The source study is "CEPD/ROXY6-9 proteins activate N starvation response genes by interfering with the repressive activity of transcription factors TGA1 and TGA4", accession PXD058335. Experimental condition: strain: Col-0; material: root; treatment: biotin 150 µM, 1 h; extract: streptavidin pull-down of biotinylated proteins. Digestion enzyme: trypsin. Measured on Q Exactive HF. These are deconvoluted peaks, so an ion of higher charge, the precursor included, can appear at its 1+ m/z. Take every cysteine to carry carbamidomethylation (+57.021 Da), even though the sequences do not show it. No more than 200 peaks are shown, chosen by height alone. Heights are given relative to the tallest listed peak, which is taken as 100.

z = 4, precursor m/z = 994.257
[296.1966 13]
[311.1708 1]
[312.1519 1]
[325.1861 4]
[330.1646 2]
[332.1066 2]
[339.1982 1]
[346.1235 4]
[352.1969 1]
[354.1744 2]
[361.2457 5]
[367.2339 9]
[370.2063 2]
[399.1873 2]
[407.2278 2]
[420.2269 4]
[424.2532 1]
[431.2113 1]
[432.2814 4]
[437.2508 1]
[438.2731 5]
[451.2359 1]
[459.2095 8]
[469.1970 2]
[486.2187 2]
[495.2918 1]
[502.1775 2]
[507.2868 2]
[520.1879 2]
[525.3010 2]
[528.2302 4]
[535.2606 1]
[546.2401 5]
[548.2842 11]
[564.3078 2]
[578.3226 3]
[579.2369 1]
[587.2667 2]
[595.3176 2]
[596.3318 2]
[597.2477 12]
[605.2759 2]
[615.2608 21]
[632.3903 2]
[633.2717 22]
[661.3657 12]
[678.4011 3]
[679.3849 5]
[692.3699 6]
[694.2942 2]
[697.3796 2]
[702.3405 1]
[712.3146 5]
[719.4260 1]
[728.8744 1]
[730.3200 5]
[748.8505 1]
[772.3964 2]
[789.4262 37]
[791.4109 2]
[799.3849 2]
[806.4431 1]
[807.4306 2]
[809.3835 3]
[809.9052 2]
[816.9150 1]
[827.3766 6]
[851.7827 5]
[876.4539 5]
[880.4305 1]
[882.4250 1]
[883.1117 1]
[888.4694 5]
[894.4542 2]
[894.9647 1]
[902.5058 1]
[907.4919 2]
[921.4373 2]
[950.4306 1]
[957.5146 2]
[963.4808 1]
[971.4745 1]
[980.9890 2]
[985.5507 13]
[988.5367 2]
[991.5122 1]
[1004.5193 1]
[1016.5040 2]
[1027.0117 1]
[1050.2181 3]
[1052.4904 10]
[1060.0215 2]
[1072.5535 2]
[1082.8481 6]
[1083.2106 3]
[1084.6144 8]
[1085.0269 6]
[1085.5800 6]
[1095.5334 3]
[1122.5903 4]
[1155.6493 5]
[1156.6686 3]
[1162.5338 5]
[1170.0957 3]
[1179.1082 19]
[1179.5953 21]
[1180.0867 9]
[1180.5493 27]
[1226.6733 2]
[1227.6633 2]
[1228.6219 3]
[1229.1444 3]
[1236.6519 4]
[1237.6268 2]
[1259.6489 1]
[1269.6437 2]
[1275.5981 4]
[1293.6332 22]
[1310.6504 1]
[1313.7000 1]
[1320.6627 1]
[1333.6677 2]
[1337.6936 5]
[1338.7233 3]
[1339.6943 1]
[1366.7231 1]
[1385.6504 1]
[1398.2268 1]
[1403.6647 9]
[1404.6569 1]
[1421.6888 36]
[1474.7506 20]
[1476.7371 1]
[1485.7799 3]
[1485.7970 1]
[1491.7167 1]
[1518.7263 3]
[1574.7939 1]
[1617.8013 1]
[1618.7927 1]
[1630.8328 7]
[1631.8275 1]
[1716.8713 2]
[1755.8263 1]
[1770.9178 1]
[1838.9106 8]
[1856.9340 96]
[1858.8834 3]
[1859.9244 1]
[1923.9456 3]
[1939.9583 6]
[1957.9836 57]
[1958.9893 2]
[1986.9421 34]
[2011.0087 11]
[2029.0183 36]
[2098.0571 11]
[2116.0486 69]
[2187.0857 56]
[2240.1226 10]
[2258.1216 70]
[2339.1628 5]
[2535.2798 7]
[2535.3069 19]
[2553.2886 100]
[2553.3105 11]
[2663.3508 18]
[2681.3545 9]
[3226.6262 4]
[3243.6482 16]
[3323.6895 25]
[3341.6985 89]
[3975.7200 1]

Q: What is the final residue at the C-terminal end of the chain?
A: The residue is lysine (K).

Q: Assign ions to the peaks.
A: y(3) = 361.2457 | y(4) = 432.2814 | y(6) = 632.3903 | y(7) = 719.4260 | y(12) = 1122.5903 | y(13) = 1236.6519 | y(14) = 1337.6936 | y(15) = 1474.7506 | y(17) = 1630.8328 | y(18)++ = 880.4305 | y(19) = 1856.9340 | y(20) = 1957.9836 | y(21) = 2029.0183 | y(22) = 2116.0486 | y(23) = 2187.0857 | y(24) = 2258.1216 | y(25)++ = 1179.1082 | y(26)++ = 1228.6219 | y(27) = 2553.3105 | y(27)+++ = 851.7827 | y(28) = 2681.3545 | y(28)+++ = 894.4542 | y(34) = 3341.6985 | b(3) = 330.1646 | b(4) = 459.2095 | b(5) = 546.2401 | b(6) = 633.2717 | b(7) = 730.3200 | b(8) = 827.3766 | b(10) = 1052.4904 | b(11) = 1180.5493 | b(12) = 1293.6332 | b(13) = 1421.6888 | b(14) = 1518.7263 | b(15) = 1617.8013 | b(16) = 1716.8713 | y(8)-NH3 = 789.4262 | y(14)-NH3 = 1320.6627 | y(15)-H2O++ = 728.8744 | y(19)-H2O = 1838.9106 | y(20)-H2O = 1939.9583 | y(21)-H2O = 2011.0087 | y(22)-H2O = 2098.0571 | y(23)-H2O++ = 1085.0269 | y(24)-H2O = 2240.1226 | y(25)-H2O = 2339.1628 | y(25)-H2O++ = 1170.0957 | y(27)-H2O = 2535.3069 | y(28)-H2O = 2663.3508 | y(33)-H2O = 3226.6262 | y(34)-H2O = 3323.6895 | b(3)-H2O = 312.1519 | b(5)-H2O = 528.2302 | b(6)-H2O = 615.2608 | b(7)-H2O = 712.3146 | b(11)-H2O = 1162.5338 | b(13)-H2O = 1403.6647 | b(26)-NH3++ = 1310.6504 | a(4) = 431.2113 | a(6) = 605.2759 | a(8) = 799.3849 | internal PVV = 296.1966 | internal QPV = 325.1861 | internal DES = 332.1066 | internal TDE = 346.1235 | internal PQQ = 354.1744 | internal PVVA = 367.2339 | internal QQI = 370.2063 | internal ATPE = 399.1873 | internal PPPQ = 420.2269 | internal QPVV = 424.2532 | internal IQPV = 438.2731 | internal PVVAAS = 525.3010 | internal PPPQQ = 548.2842 | internal PQQIQ = 595.3176 | internal PPPQQI = 661.3657 | internal PPQQIQ = 692.3699 | b(13)-H2O iso1 = 1404.6569 | b(15) iso1 = 1618.7927 | y(17) iso1 = 1631.8275 | y(20) iso1 = 1958.9893

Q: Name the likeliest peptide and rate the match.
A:
* LTDESSPPPQQIQPVVAASATPEGVHTNGSATSSSLAITK [99%]

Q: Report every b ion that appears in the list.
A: b3, b4, b5, b6, b7, b8, b10, b11, b12, b13, b14, b15 and b16.

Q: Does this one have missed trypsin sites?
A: No missed sites.

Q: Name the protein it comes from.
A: Is a member of the PF|00364 Biotin-requiring enzymes family (BLP1, Q8VZ68), residues 125 to 164 (other genes whose proteins hold it: 1).